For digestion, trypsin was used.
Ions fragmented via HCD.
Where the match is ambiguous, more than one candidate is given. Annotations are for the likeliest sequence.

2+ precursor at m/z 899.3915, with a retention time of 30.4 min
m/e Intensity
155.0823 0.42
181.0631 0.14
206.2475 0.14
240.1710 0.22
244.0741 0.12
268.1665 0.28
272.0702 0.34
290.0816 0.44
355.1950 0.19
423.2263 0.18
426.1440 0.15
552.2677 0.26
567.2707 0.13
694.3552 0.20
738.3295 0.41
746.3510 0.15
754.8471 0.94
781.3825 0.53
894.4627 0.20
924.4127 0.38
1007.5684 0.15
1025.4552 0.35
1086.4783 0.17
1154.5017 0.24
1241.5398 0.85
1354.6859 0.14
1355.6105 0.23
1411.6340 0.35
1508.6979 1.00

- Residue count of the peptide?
  15 amino acid residues.

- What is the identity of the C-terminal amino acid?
  That is lysine (K).

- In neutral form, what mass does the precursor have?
  M = (m/z − 1.00728) × 2 = 1796.768 Da.

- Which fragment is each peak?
  internal PG 155.08 | internal PGL 268.17 | b2-H2O 272.07 | b2 290.08 | y3 423.23 | b4-H2O 426.14 | y4 552.27 | y6 738.33 | y13^2 754.85 | y7 924.41 | y8 1025.46 | y9 1154.50 | y10 1241.54 | y12 1411.63 | y13 1508.70

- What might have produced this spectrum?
  EC[Carbamidomethyl]PGLSETWGEEFEK (confidence 0.99)

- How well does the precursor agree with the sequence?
  Error in ppm: +6.7 (calculated m/z 899.3854).

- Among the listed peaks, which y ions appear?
  y3, y4, y6, y7, y8, y9, y10, y12 and y13.